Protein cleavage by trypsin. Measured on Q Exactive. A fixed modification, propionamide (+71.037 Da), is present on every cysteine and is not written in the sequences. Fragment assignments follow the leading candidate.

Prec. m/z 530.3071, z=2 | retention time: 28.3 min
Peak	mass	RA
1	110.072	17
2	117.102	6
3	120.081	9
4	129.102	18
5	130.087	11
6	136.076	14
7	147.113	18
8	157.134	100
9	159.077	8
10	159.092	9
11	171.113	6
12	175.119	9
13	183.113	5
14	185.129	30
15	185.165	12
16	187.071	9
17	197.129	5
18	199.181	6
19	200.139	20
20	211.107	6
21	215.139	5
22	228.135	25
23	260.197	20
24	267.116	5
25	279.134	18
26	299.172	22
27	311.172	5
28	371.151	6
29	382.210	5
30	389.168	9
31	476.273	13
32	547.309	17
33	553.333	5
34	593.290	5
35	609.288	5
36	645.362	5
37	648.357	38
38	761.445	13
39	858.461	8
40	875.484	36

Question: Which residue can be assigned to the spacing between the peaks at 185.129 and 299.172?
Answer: The match is asparagine (N): gap 114.043, residue mass 114.043.

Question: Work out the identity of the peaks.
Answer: 147.11 = y1 +K | 260.20 = y2 +I | 476.27 = y4 +SE | 547.31 = y5 +A | 648.36 = y6 +T | 761.45 = y7 +L | 875.48 = y8 +N | 185.13 = b2 +AI | 299.17 = b3 +N | 129.10 = y1-H2O | 130.09 = y1-NH3 | 858.46 = y8-NH3 | 157.13 = a2 | 159.08 = internal AS | 197.13 = internal LT-H2O | 200.14 = internal IN-CO | 215.14 = internal LT | 228.14 = internal IN | 389.17 = internal TASE

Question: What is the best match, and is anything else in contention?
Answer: AINLTASEIK, 99%

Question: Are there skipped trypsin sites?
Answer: No missed sites.

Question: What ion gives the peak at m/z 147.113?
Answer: Ion: y1. m/z: 147.113. Corresponds to the last residue (K), charge 1+.

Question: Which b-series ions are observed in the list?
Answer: b2 and b3.

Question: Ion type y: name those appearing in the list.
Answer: y1, y2, y4, y5, y6, y7 and y8.